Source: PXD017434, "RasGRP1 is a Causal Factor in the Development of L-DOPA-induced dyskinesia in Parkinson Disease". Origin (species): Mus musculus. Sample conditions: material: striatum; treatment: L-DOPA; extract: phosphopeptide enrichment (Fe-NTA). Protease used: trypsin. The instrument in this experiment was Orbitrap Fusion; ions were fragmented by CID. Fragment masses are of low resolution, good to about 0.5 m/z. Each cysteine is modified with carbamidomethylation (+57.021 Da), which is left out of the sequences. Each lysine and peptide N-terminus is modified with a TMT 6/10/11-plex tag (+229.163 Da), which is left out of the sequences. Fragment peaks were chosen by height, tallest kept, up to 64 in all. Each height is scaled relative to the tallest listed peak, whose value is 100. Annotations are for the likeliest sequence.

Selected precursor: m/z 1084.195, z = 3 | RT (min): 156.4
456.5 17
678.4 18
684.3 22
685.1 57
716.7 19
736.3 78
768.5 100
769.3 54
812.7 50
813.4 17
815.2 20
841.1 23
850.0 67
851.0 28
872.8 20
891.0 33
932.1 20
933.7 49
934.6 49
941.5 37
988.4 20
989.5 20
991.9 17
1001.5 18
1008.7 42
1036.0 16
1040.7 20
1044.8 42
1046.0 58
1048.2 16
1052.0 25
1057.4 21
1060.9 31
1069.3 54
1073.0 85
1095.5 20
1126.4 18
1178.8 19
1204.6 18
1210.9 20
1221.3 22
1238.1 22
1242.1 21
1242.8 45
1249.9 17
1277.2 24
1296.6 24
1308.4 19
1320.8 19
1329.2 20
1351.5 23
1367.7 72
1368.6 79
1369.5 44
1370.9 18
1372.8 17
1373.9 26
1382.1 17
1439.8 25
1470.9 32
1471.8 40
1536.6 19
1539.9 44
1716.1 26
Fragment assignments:
  988.4 y8
  1367.7 y11
  684.3 y11(2+)
  891.0 y16(2+)
  1242.1 y23(2+)
  456.5 b2
  768.5 b5
  1470.9 b12
  815.2 b14(2+)
  1716.1 b15
  813.4 y15-H3PO4(2+)
  933.7 b17-H2O(2+)
  1052.0 parent-H3PO4(3+)
Interpretation: LLTPNPGYGTQVGTSPAPTT[Phospho]PTEEEDLR
Estimated confidence: 70%
Could also be: LLTPNPGYGTQVGTSPAPT[Phospho]TPTEEEDLR (confidence 10%); LLTPNPGYGTQVGTS[Phospho]PAPTTPTEEEDLR (confidence 5%); anything else (confidence 15%)
Too few site-determining ions to place the modification firmly.
Observed mass: 3249.563 Da